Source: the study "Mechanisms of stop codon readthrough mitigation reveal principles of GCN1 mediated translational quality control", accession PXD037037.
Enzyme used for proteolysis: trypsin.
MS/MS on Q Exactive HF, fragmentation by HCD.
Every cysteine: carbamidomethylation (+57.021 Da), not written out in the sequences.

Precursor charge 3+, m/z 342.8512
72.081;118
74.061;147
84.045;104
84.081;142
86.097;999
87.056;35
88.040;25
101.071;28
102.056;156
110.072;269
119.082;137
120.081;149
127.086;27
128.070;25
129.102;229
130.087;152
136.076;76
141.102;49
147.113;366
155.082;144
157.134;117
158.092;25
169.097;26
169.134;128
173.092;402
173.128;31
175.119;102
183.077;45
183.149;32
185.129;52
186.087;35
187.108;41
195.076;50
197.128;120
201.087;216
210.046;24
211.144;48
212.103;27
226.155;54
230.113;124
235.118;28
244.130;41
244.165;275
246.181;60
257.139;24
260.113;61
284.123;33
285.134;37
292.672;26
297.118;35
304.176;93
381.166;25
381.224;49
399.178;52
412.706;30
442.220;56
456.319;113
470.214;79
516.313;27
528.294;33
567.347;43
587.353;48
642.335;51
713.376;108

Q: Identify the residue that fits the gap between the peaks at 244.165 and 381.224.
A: Taking the difference yields 137.059, in agreement with histidine (H), residue mass 137.059.

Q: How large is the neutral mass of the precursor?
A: It is 1025.532 Da, since (m/z − 1.00728) × 3 gives that value.

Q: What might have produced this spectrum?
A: IAEANFHPK 0.99

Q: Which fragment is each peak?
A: 147.113: y(1), 74.061: y(1)++, 244.165: y(2), 381.224: y(3), 528.294: y(4), 642.335: y(5), 713.376: y(6), 185.129: b(2), 129.102: y(1)-H2O, 130.087: y(1)-NH3, 226.155: y(2)-H2O, 412.706: y(7)-H2O++, 157.134: a(2), 158.092: int. AN-CO, 173.092: int. AE-CO, 183.077: int. AE-H2O, 186.087: int. AN, 201.087: int. AE, 235.118: int. HP, 257.139: int. FH-CO, 285.134: int. FH, 399.178: int. NFH, 470.214: int. ANFH, 84.045: imm E-H2O, 84.081: imm K-NH3, 86.097: imm L/I, 87.056: imm N, 102.056: imm E, 110.072: imm H, 120.081: imm F

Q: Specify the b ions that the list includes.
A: b2.

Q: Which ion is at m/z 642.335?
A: mz=642.335; ion=y(5); description=the last 5 residues (NFHPK), charge 1+

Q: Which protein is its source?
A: Polypeptide N-acetylgalactosaminyltransferase 5 (gly-5, Q95ZJ1, Caenorhabditis elegans), residues 47 to 55.